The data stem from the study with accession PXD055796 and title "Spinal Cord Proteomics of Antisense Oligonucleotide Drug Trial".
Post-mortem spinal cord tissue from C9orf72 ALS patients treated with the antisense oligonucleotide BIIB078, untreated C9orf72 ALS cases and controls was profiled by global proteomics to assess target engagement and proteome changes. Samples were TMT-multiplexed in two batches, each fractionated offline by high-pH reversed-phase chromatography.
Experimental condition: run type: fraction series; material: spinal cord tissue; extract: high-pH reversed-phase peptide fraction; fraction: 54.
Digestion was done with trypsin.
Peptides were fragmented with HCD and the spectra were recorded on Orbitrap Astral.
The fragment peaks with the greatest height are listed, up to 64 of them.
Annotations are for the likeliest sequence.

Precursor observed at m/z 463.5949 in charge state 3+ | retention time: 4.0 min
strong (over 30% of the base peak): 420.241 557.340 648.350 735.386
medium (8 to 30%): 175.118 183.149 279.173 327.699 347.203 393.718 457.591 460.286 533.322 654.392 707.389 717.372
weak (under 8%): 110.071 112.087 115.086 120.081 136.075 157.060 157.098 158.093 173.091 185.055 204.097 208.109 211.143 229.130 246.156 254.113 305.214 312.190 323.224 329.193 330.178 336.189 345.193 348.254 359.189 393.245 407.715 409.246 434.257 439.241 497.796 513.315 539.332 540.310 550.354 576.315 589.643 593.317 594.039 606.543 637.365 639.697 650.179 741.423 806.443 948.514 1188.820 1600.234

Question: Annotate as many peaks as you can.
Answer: 175.118 [y1 +R]; 246.156 [y2 +A]; 347.203 [y3 +T]; 460.286 [y4 +I]; 557.340 [y5 +P]; 279.173 [y5^2]; 654.392 [y6 +P]; 327.699 [y6^2]; 741.423 [y7 +S]; 420.241 [b1 +[TMTpro]-D]; 533.322 [b2 +I]; 648.350 [b3 +D]; 735.386 [b4 +S]; 158.093 [y1-17]; 229.130 [y2-17]; 329.193 [y3-18]; 330.178 [y3-17]; 539.332 [y5-18]; 540.310 [y5-17]; 637.365 [y6-17]; 717.372 [b4-18]; 707.389 [a4]; 457.591 [parent-18^3]; 173.091 [internal TA]; 183.149 [internal PI-28]; 211.143 [internal PI]; 312.190 [internal PIT]; 409.246 [internal PPIT]; 112.087 [imm R-17]; 305.214 [whole tag]

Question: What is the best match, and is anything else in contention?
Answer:
- [TMTpro]-DIDSPPITAR, almost certain, 99%

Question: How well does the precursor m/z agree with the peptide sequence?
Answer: By calculation the m/z is 463.5950, which means an error of -0.2 ppm.

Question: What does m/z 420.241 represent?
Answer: m/z: 420.241 | Ion: b1 | Description: the first residue (D), charge 1+

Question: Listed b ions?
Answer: b1, b2, b3 and b4.

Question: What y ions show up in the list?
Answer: y1, y2, y3, y4, y5, y6 and y7.